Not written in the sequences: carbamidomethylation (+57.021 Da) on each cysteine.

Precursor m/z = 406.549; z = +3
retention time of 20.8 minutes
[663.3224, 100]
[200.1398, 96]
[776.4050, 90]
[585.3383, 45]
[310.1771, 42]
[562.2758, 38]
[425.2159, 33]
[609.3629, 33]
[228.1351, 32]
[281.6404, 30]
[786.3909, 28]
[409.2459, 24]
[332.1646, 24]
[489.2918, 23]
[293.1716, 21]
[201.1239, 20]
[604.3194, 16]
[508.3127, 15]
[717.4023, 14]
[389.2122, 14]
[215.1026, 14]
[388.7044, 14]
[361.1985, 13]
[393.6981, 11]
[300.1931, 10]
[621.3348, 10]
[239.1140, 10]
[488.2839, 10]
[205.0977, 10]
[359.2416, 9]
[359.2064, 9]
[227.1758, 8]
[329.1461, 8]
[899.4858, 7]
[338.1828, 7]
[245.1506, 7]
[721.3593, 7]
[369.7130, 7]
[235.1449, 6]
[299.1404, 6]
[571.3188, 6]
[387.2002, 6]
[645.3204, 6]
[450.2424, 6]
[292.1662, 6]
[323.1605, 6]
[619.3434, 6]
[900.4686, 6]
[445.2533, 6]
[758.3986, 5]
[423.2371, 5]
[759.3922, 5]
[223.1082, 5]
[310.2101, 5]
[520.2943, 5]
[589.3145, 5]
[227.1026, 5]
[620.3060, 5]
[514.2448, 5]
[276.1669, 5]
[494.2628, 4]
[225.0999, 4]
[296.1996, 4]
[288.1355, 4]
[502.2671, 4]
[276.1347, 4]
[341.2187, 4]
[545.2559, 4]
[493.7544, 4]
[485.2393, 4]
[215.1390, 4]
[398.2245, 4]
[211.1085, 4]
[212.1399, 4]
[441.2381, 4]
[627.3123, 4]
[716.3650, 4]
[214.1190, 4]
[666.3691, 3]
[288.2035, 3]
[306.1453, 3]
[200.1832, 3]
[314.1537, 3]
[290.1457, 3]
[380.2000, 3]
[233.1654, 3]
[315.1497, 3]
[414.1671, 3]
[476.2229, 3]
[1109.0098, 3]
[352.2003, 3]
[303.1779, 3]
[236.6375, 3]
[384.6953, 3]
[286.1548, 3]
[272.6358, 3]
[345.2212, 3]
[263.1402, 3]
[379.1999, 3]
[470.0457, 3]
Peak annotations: 338.1828 -> y2 +YR | 425.2159 -> y3 +S | 562.2758 -> y4 +H | 281.6404 -> y4++ | 663.3224 -> y5 +T | 332.1646 -> y5++ | 776.4050 -> y6 +I | 388.7044 -> y6++ | 445.2533 -> y7++ +I | 502.2671 -> y8++ +N | 215.1026 -> b2 +DV | 329.1461 -> b3 +N | 272.6358 -> y4-H2O++ | 323.1605 -> y5-H2O++ | 758.3986 -> y6-H2O | 493.7544 -> y8-NH3++ | 341.2187 -> internal NII | 352.2003 -> internal ITH
Putative peptide: DVNIITHSYR
Assignment confidence: very strong, 99%
PTMs: none; Calculated mass: 1216.6200 Da; Cleavages seen: 7 of 9; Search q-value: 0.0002

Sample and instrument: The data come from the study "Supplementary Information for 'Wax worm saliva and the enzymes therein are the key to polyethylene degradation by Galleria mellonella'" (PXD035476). The biological material was derived from Galleria mellonella. The study asks whether wax worm (Galleria mellonella larva) saliva and its enzymes oxidize and depolymerize polyethylene. Saliva proteins were profiled by shotgun proteomics, and fractions from size exclusion and ion exchange chromatography were analysed to narrow down candidate oxidases. Sample conditions: material: saliva; time: larva; medium: beeswax. Protease used: trypsin. Recorded on Q Exactive HF.